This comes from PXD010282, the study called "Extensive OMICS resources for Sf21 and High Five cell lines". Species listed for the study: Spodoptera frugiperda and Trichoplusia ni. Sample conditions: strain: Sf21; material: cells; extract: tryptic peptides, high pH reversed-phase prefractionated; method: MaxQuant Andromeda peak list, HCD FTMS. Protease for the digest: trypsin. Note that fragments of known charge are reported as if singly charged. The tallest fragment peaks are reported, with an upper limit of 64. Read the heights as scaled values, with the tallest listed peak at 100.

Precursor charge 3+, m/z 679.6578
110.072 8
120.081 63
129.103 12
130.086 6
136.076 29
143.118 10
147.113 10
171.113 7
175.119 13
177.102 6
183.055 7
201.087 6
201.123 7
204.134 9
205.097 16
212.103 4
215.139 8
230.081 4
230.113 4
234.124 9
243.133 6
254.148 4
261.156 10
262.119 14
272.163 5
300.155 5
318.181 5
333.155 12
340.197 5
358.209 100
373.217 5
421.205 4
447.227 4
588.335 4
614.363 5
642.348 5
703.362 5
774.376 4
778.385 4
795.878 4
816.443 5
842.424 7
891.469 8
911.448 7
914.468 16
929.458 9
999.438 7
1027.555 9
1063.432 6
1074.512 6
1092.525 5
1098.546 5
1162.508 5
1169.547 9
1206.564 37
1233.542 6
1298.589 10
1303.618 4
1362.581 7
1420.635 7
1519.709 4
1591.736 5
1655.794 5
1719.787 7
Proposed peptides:
1. FGIEAVTLEGRDEM(ox)DPGGK | 99%
PTMs: oxidation on M14
Molecular formula: C86H137N23O32S
Precursor error: -0.2 ppm
Matched intensity: 45%
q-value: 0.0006
Observed mass: 2035.952 Da
Peaks accounted for:
110.072 8 unknown
120.081 63 imm F
129.103 12 y1-H2O+
130.086 6 y1-NH3+
136.076 29 unknown
143.118 10 unknown
147.113 10 y1+
171.113 7 unknown
175.119 13 unknown
177.102 6 a2+
183.055 7 unknown
201.087 6 unknown
201.123 7 unknown
204.134 9 y2+
205.097 16 b2+
212.103 4 internal PGG
215.139 8 unknown
230.081 4 unknown
230.113 4 unknown
234.124 9 unknown
243.133 6 unknown
254.148 4 internal AVT-H2O
261.156 10 y3+
262.119 14 unknown
272.163 5 internal AVT
300.155 5 internal GIE
318.181 5 b3+
333.155 12 unknown
340.197 5 y4-H2O+
358.209 100 y4+
373.217 5 unknown
421.205 4 unknown
447.227 4 b4+
588.335 4 unknown
614.363 5 unknown
642.348 5 unknown
703.362 5 unknown
774.376 4 unknown
778.385 4 unknown
795.878 4 y15++
816.443 5 unknown
842.424 7 unknown
891.469 8 unknown
911.448 7 unknown
914.468 16 unknown
929.458 9 unknown
999.438 7 unknown
1027.555 9 unknown
1063.432 6 unknown
1074.512 6 unknown
1092.525 5 unknown
1098.546 5 unknown
1162.508 5 unknown
1169.547 9 unknown
1206.564 37 unknown
1233.542 6 unknown
1298.589 10 unknown
1303.618 4 unknown
1362.581 7 unknown
1420.635 7 y13+
1519.709 4 y14+
1591.736 5 unknown
1655.794 5 y16-CH4SO+
1719.787 7 y16+